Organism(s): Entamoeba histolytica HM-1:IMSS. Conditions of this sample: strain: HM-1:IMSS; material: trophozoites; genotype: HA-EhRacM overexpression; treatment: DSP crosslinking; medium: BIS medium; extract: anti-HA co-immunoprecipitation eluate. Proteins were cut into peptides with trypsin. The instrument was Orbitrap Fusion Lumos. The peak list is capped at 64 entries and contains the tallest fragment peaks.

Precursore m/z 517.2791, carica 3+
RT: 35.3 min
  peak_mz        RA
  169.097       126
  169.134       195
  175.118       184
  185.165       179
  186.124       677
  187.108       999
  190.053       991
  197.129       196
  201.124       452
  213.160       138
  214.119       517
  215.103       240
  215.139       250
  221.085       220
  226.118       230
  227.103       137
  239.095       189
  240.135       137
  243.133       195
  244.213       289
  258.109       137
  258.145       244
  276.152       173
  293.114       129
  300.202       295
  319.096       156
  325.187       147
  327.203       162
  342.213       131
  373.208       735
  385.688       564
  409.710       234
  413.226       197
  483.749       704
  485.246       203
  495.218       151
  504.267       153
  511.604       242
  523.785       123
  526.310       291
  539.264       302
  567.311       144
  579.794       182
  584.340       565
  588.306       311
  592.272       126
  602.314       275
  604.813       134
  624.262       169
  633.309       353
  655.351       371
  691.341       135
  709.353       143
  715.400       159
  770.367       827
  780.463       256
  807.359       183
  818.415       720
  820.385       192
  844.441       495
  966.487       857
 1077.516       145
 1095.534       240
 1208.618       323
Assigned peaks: 276.152 y2, 504.267 y4, 633.309 y5, 770.367 y6, 385.688 y6 2+, 966.487 y8, 483.749 y8 2+, 1095.534 y9, 1208.618 y10, 604.813 y10 2+, 342.213 b3, 584.340 b5, 780.463 b7, 523.785 b9 2+, 588.306 b10 2+, 258.145 y2-H2O, 1077.516 y9-H2O, 539.264 y9-H2O 2+, 226.118 b2-NH3, 325.187 b3-NH3, 567.311 b5-NH3, 579.794 b10-NH3 2+, 511.604 precursor-NH3 3+, 327.203 internal NVL, 495.218 internal VHEE, 592.272 internal PVHEE, 691.341 internal PVHEEV
Suggested sequence: KNVLEPVHEEVEK
Probability: 99%
Alternatives: none found
Precursor error: +0.5 ppm
From protein: Pyruvate, phosphate dikinase (PPDK, P37213)
Location: 725-737
Protein's organism: Entamoeba histolytica
Neutral mass: 1548.815 Da